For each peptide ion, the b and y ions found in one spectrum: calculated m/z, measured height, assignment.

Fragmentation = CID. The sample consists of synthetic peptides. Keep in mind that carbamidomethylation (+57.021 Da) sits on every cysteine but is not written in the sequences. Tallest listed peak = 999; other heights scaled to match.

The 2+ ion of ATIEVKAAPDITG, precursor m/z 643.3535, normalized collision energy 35
'415.219' '20' [b4]
'498.772' '20' [b10 2+]
'502.251' '849' [y5]
'514.287' '90' [b5]
'555.314' '180' [b11 2+]
'557.311' '80' [y11 2+]
'573.288' '60' [y6]
'605.838' '370' [b12 2+]
'607.835' '20' [y12 2+]
'713.419' '70' [b7]
'772.420' '70' [y8]
'784.456' '999' [b8]
'871.488' '50' [y9]
'881.509' '10' [b9]
'996.536' '40' [b10]
'1000.531' '30' [y10]
'1109.620' '180' [b11]
'1113.615' '10' [y11]

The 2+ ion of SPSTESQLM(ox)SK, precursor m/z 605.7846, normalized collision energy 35
'185.092' '100' [b2]
'234.145' '170' [y2]
'272.124' '60' [b3]
'355.181' '110' [y6 2+]
'373.172' '60' [b4]
'381.180' '270' [y3]
'419.702' '20' [y7 2+]
'470.226' '30' [y8 2+]
'494.264' '320' [y4]
'502.214' '240' [b5]
'513.742' '180' [y9 2+]
'562.269' '589' [y10 2+]
'589.246' '70' [b6]
'622.323' '160' [y5]
'709.355' '999' [y6]
'717.305' '90' [b7]
'830.389' '110' [b8]
'838.398' '589' [y7]
'939.445' '400' [y8]
'977.424' '130' [b9]
'1026.477' '460' [y9]
'1064.456' '30' [b10]

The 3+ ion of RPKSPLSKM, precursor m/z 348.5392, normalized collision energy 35
'139.580' '32' [y2 2+]
'150.058' '75' [y1]
'183.096' '21' [y3 2+]
'235.148' '193' [b4 2+]
'239.638' '43' [y4 2+]
'254.161' '279' [b2]
'278.153' '75' [y2]
'283.674' '118' [b5 2+]
'288.165' '999' [y5 2+]
'331.681' '580' [y6 2+]
'340.216' '183' [b6 2+]
'365.185' '161' [y3]
'382.256' '956' [b3]
'383.732' '279' [b7 2+]
'395.728' '150' [y7 2+]
'444.255' '64' [y8 2+]
'447.780' '279' [b8 2+]
'469.288' '172' [b4]
'478.269' '172' [y4]
'575.322' '236' [y5]
'662.354' '32' [y6]
'679.425' '21' [b6]

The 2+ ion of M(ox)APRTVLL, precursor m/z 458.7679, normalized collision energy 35
'132.102' '30' [y1]
'219.080' '150' [b2]
'245.186' '280' [y2]
'336.679' '200' [b6 2+]
'344.254' '10' [y3]
'349.732' '20' [y6 2+]
'393.221' '999' [b7 2+]
'472.234' '20' [b4]
'573.281' '20' [b5]
'672.350' '539' [b6]
'698.456' '440' [y6]
'785.434' '400' [b7]

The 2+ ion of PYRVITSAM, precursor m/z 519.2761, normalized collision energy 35
'150.058' '140' [y1]
'221.095' '320' [y2]
'258.650' '10' [b4 2+]
'261.123' '40' [b2]
'308.127' '110' [y3]
'315.192' '50' [b5 2+]
'365.716' '280' [b6 2+]
'389.218' '10' [y7 2+]
'409.175' '569' [y4]
'417.224' '240' [b3]
'444.751' '809' [b8 2+]
'470.750' '20' [y8 2+]
'621.328' '50' [y6]
'629.377' '919' [b5]
'730.425' '470' [b6]
'777.429' '120' [y7]
'817.457' '440' [b7]
'888.494' '999' [b8]
'940.492' '50' [y8]

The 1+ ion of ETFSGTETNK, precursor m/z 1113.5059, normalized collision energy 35
'362.203' '440' [y3]
'378.166' '10' [b3]
'465.198' '20' [b4]
'491.246' '320' [y4]
'522.219' '140' [b5]
'592.294' '300' [y5]
'623.267' '100' [b6]
'649.315' '559' [y6]
'736.347' '989' [y7]
'752.310' '110' [b7]
'853.357' '160' [b8]
'883.416' '999' [y8]
'967.400' '170' [b9]
'984.463' '719' [y9]

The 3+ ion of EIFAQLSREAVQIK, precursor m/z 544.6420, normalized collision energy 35
'243.134' '50' [b2]
'244.166' '10' [y4 2+]
'260.197' '20' [y2]
'279.684' '40' [y5 2+]
'344.205' '60' [y6 2+]
'388.255' '90' [y3]
'422.256' '190' [y7 2+]
'461.239' '20' [b4]
'465.772' '629' [y8 2+]
'473.261' '30' [b8 2+]
'487.324' '579' [y4]
'522.314' '999' [y9 2+]
'537.783' '90' [b9 2+]
'558.361' '130' [y5]
'573.301' '50' [b10 2+]
'586.343' '709' [y10 2+]
'621.862' '589' [y11 2+]
'622.835' '70' [b11 2+]
'686.865' '70' [b12 2+]
'687.404' '260' [y6]
'695.396' '709' [y12 2+]
'702.382' '200' [b6]
'743.407' '30' [b13 2+]

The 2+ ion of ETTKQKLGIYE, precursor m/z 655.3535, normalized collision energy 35
'231.098' '25' [b2]
'311.124' '999' [y2]
'332.145' '25' [b3]
'424.208' '87' [y3]
'425.737' '12' [y7 2+]
'460.240' '62' [b4]
'481.229' '125' [y4]
'489.785' '200' [y8 2+]
'500.295' '25' [b9 2+]
'540.308' '462' [y9 2+]
'581.827' '362' [b10 2+]
'588.299' '125' [b5]
'590.832' '412' [y10 2+]
'594.313' '200' [y5]
'716.394' '87' [b6]
'722.408' '437' [y6]
'829.478' '175' [b7]
'850.467' '524' [y7]
'886.499' '75' [b8]
'978.562' '112' [y8]
'999.583' '562' [b9]
'1079.609' '87' [y9]
'1162.647' '37' [b10]

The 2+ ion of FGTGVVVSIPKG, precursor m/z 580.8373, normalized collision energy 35
'204.134' '50' [y2]
'205.097' '30' [b2]
'300.689' '20' [y6 2+]
'301.187' '819' [y3]
'306.145' '50' [b3]
'363.166' '40' [b4]
'399.758' '20' [y8 2+]
'414.271' '280' [y4]
'428.269' '10' [y9 2+]
'462.235' '240' [b5]
'501.303' '539' [y5]
'507.303' '20' [y11 2+]
'543.321' '240' [b11 2+]
'561.303' '230' [b6]
'600.372' '460' [y6]
'660.372' '180' [b7]
'699.440' '999' [y7]
'747.404' '120' [b8]
'798.508' '150' [y8]
'855.530' '230' [y9]
'860.488' '260' [b9]
'956.578' '120' [y10]
'957.540' '70' [b10]
'1013.599' '70' [y11]

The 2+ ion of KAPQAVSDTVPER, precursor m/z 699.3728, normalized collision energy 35
'297.192' '40' [b3]
'401.214' '160' [y3]
'402.198' '20' [y7 2+]
'500.283' '40' [y4]
'595.356' '40' [b6]
'599.807' '999' [y11 2+]
'601.330' '250' [y5]
'635.325' '190' [y12 2+]
'682.388' '20' [b7]
'716.357' '40' [y6]
'797.415' '130' [b8]
'803.389' '240' [y7]
'902.458' '120' [y8]
'973.495' '180' [y9]
'997.531' '70' [b10]
'1101.553' '20' [y10]
'1198.606' '130' [y11]
'1223.627' '20' [b12]
'1269.643' '40' [y12]

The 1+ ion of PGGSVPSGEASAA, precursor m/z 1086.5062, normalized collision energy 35
'398.203' '20' [b5]
'582.288' '130' [b7]
'689.310' '999' [y8]
'768.352' '100' [b9]
'788.378' '60' [y9]
'839.389' '120' [b10]
'926.421' '110' [b11]
'932.432' '30' [y11]
'989.453' '10' [y12]
'997.458' '250' [b12]

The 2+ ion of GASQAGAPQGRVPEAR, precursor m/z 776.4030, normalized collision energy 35
'246.156' '340' [y2]
'344.156' '10' [b4]
'415.194' '30' [b5]
'472.215' '240' [b6]
'491.247' '20' [b11 2+]
'505.281' '80' [y9 2+]
'540.781' '30' [b12 2+]
'543.252' '30' [b7]
'569.310' '40' [y11 2+]
'571.320' '120' [y5]
'604.828' '40' [y12 2+]
'640.305' '30' [b8]
'668.858' '80' [y13 2+]
'712.374' '130' [y14 2+]
'727.421' '30' [y6]
'768.363' '380' [b9]
'784.442' '10' [y7]
'981.486' '150' [b11]
'1009.554' '60' [y9]
'1080.554' '230' [b12]
'1137.612' '20' [y11]
'1306.650' '999' [b14]
'1377.687' '170' [b15]

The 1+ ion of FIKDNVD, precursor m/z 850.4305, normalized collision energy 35
'389.255' '20' [b3]
'504.282' '130' [b4]
'590.278' '290' [y5]
'618.325' '120' [b5]
'703.362' '20' [y6]
'717.393' '999' [b6]

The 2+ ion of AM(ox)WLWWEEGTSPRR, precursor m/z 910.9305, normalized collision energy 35
'401.712' '11' [y7 2+]
'405.159' '146' [b3]
'428.273' '90' [y3]
'515.305' '79' [y4]
'518.243' '112' [b4]
'559.273' '79' [y9 2+]
'616.353' '56' [y5]
'652.313' '191' [y10 2+]
'673.374' '909' [y6]
'704.323' '135' [b5]
'708.855' '213' [y11 2+]
'801.894' '314' [y12 2+]
'802.417' '999' [y7]
'823.875' '45' [b13 2+]
'875.412' '135' [y13 2+]
'890.402' '326' [b6]
'931.459' '101' [y8]
'1019.444' '157' [b7]
'1117.538' '135' [y9]
'1148.487' '157' [b8]
'1303.618' '67' [y10]
'1306.556' '34' [b10]
'1602.781' '56' [y12]
'1646.742' '123' [b13]